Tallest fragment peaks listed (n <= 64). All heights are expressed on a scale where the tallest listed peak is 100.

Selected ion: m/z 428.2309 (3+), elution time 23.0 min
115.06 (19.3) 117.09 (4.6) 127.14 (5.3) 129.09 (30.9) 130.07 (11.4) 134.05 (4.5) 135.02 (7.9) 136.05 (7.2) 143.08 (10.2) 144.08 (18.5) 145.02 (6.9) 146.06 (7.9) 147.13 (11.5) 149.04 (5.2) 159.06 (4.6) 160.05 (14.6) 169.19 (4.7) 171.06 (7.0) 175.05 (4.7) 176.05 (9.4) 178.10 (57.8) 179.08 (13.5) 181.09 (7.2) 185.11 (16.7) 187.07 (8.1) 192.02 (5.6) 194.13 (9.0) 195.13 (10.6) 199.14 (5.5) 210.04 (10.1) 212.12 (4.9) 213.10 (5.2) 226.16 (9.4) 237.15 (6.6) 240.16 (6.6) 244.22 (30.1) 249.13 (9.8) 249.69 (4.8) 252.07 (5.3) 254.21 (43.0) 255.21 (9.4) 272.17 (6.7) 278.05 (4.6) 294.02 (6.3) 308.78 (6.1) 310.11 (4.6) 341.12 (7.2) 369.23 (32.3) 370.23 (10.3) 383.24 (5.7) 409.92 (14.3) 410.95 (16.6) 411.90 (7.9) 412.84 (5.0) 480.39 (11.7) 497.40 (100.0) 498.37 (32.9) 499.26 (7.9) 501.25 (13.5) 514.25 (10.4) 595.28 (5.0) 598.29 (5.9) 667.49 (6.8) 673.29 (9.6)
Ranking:
1) KEGGEDGIPRPK (confidence 99%)
Modified residues: none | Precursor mass error: +2.5 ppm | Matched intensity: 35% | Observed mass: 1281.671 Da
Peaks accounted for:
115.06 (19.3)(none) 117.09 (4.6)(none) 127.14 (5.3)(none) 129.09 (30.9)(y1-H2O) 130.07 (11.4)(none) 134.05 (4.5)(none) 135.02 (7.9)(none) 136.05 (7.2)(none) 143.08 (10.2)(none) 144.08 (18.5)(none) 145.02 (6.9)(none) 146.06 (7.9)(none) 147.13 (11.5)(y1) 149.04 (5.2)(none) 159.06 (4.6)(none) 160.05 (14.6)(none) 169.19 (4.7)(none) 171.06 (7.0)(none) 175.05 (4.7)(none) 176.05 (9.4)(none) 178.10 (57.8)(none) 179.08 (13.5)(none) 181.09 (7.2)(none) 185.11 (16.7)(none) 187.07 (8.1)(b4++) 192.02 (5.6)(none) 194.13 (9.0)(none) 195.13 (10.6)(none) 199.14 (5.5)(none) 210.04 (10.1)(none) 212.12 (4.9)(none) 213.10 (5.2)(none) 226.16 (9.4)(y2-H2O) 237.15 (6.6)(none) 240.16 (6.6)(b2-H2O) 244.22 (30.1)(y2) 249.13 (9.8)(y4++) 249.69 (4.8)(none) 252.07 (5.3)(none) 254.21 (43.0)(none) 255.21 (9.4)(none) 272.17 (6.7)(none) 278.05 (4.6)(none) 294.02 (6.3)(none) 308.78 (6.1)(b6++) 310.11 (4.6)(none) 341.12 (7.2)(none) 369.23 (32.3)(none) 370.23 (10.3)(none) 383.24 (5.7)(none) 409.92 (14.3)(none) 410.95 (16.6)(none) 411.90 (7.9)(none) 412.84 (5.0)(none) 480.39 (11.7)(none) 497.40 (100.0)(y4) 498.37 (32.9)(y4 isotope) 499.26 (7.9)(none) 501.25 (13.5)(b5) 514.25 (10.4)(none) 595.28 (5.0)(none) 598.29 (5.9)(b6-H2O) 667.49 (6.8)(y6) 673.29 (9.6)(b7)

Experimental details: Digestion of the proteins employed trypsin. The experiment used HCD for fragmentation. Expect fragment mass errors of up to 0.5 m/z.